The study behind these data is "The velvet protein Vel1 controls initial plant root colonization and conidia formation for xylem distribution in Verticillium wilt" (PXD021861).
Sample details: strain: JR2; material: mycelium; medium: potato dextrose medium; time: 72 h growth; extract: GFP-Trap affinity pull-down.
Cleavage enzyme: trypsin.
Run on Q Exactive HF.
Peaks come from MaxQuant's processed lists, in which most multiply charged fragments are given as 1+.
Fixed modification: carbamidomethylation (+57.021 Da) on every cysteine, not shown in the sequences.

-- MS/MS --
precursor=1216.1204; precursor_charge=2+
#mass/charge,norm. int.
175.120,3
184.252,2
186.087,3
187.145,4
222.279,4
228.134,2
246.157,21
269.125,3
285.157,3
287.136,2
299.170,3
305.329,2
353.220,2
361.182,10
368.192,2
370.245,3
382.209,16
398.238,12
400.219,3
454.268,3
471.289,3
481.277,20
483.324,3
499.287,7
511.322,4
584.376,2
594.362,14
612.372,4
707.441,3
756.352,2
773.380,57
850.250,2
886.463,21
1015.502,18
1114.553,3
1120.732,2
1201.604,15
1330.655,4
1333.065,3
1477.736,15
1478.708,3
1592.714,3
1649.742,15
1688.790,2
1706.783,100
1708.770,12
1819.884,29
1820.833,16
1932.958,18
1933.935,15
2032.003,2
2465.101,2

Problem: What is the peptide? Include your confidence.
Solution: TIGGAVLLGGDFESVELPSLDDAR
Assignment confidence: very high
Close rivals: -

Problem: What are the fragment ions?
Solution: 175.120 y1, 186.087 internal-GGA, 187.145 a2, 228.134 internal-IGG, 246.157 y2, 285.157 internal-GGAV, 299.170 internal-IGGA, 361.182 y3, 382.209 b5-H2O, 400.219 b5, 471.289 a6, 481.277 b6-H2O, 499.287 b6, 584.376 a7, 594.362 b7-H2O, 612.372 b7, 707.441 b8-H2O, 756.352 y7-NH3, 773.380 y7, 886.463 y8, 1015.502 y9, 1201.604 y11, 1330.655 y12, 1477.736 y13, 1649.742 y15, 1688.790 y16-H2O, 1706.783 y16, 1819.884 y17, 1932.958 y18, 2032.003 y19

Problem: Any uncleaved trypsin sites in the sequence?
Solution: No site was missed.

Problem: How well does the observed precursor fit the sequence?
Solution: Error -0.7 ppm vs. calculated m/z 1216.1212.

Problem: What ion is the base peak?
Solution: At m/z 1706.783: y16, corresponding to the last 16 residues (GGDFESVELPSLDDAR), charge 1+.